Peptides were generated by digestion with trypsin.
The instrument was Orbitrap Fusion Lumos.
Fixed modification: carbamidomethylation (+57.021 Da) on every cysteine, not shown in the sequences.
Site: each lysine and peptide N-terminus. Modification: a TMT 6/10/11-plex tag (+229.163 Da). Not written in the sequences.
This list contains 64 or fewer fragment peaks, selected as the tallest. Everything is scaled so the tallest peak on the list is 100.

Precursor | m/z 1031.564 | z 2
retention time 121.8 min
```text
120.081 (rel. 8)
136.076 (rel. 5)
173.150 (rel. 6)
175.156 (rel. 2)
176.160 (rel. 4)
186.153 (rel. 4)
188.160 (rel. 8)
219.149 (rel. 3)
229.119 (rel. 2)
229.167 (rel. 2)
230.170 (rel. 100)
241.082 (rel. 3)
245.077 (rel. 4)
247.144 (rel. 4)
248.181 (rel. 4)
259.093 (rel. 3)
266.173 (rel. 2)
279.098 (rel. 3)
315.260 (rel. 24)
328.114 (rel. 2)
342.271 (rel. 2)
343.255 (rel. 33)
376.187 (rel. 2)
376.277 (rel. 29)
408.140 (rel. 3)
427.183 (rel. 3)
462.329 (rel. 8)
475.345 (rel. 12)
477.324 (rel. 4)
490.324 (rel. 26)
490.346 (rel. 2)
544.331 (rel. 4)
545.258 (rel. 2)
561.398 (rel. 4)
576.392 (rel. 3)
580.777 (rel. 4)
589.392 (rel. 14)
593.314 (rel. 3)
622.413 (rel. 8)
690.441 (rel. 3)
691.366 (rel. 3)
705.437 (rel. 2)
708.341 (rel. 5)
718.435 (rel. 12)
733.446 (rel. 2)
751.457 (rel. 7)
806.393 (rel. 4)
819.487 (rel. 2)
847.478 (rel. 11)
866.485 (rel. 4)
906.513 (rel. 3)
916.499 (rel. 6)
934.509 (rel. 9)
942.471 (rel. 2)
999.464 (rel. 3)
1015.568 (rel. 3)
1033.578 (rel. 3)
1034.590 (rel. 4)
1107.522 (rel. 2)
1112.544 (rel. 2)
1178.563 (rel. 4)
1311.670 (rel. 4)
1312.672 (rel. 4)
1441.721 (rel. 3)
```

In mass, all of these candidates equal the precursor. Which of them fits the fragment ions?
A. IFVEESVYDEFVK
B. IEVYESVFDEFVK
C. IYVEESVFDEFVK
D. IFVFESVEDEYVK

A fits best.

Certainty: firm
Peak labels: 120.081 (immonium F) | 136.076 (immonium Y) | 219.149 (internal FV-CO) | 229.119 (internal VE) | 230.170 (tag ion) | 241.082 (internal EE-H2O) | 245.077 (internal DE) | 247.144 (internal FV) | 259.093 (internal EE) | 279.098 (internal YD) | 315.260 (a1) | 343.255 (b1) | 376.187 (internal FVE) | 376.277 (y1) | 408.140 (internal YDE) | 462.329 (a2) | 475.345 (y2) | 490.324 (b2) | 561.398 (a3) | 589.392 (b3) | 622.413 (y3) | 690.441 (a4) | 718.435 (b4) | 733.446 (y4-H2O) | 751.457 (y4) | 819.487 (a5) | 847.478 (b5) | 866.485 (y5) | 906.513 (a6) | 916.499 (b6-H2O) | 934.509 (b6) | 1015.568 (b7-H2O) | 1033.578 (b7) | 1311.670 (b9) | 1312.672 (b9 isotope)
Likely also present: SQVM(+15.99)DEATALQLQEGLTSIEEVTK, 3+, precursor 1032.22. Ions: 477.324 (y2) | 544.331 (b3) | 576.392 (y3) | 691.366 (b4) | 705.437 (y4) | 806.393 (b5) | 1034.590 (y7) | 1107.522 (b8) | 1178.563 (b9)